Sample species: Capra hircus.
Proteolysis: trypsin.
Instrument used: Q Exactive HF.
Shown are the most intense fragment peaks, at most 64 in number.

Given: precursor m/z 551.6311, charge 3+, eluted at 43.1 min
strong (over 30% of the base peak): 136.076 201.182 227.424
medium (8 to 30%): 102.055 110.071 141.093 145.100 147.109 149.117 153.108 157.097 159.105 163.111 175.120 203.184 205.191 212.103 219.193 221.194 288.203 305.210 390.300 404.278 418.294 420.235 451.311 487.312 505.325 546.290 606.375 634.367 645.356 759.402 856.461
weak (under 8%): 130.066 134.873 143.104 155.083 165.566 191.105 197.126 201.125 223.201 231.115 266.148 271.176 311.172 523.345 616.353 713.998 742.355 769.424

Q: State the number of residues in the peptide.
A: It contains 11 residues.

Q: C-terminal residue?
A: R, arginine.

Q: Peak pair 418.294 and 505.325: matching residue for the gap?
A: The observed gap, 87.031, agrees with the residue mass of serine (S), 87.032.

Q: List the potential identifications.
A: [iTRAQ8plex]-LSEYPNVEELR
Probability: 99%

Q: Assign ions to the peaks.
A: y1+ = 175.120, y2+ = 288.203, y4+ = 546.290, y5+ = 645.356, y6+ = 759.402, y7+ = 856.461, b1+ = 418.294, b2+ = 505.325, b3+ = 634.367, y2-NH3+ = 271.176, b2-H2O+ = 487.312, b3-H2O+ = 616.353, a1+ = 390.300, a3+ = 606.375, internal PNV = 311.172, imm E = 102.055, imm Y = 136.076, whole tag = 305.210

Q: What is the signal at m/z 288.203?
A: m/z 288.203 = y2+; the last 2 residues (LR), charge 1+.